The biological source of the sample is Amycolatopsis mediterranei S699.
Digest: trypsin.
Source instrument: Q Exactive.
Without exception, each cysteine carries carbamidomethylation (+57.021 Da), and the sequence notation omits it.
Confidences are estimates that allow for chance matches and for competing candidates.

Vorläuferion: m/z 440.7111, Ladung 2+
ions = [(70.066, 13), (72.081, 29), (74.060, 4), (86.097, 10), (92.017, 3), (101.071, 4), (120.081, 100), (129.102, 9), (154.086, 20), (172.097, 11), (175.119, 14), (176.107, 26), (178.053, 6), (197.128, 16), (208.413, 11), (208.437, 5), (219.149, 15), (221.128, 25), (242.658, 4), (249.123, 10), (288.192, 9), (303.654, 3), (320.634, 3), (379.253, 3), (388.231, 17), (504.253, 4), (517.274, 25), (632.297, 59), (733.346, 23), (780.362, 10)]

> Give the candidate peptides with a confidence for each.
FTDEGGVR
How sure: very high
Other possibilities: none close

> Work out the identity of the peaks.
175.119 y1, 388.231 y4, 517.274 y5, 632.297 y6, 733.346 y7, 249.123 b2, 221.128 a2, 72.081 V immonium, 74.060 T immonium, 120.081 F immonium

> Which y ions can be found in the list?
y1, y4, y5, y6 and y7.

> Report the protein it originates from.
Circadian input-output histidine kinase CikA (RAM_34820, A0A9R0P368), residues 1270 to 1277.

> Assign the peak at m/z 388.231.
The peak at m/z 388.231 belongs to y4, i.e. the last 4 residues (GGVR), charge 1+.

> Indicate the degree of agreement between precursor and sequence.
Theory gives m/z 440.7116; the error is then -1.1 ppm.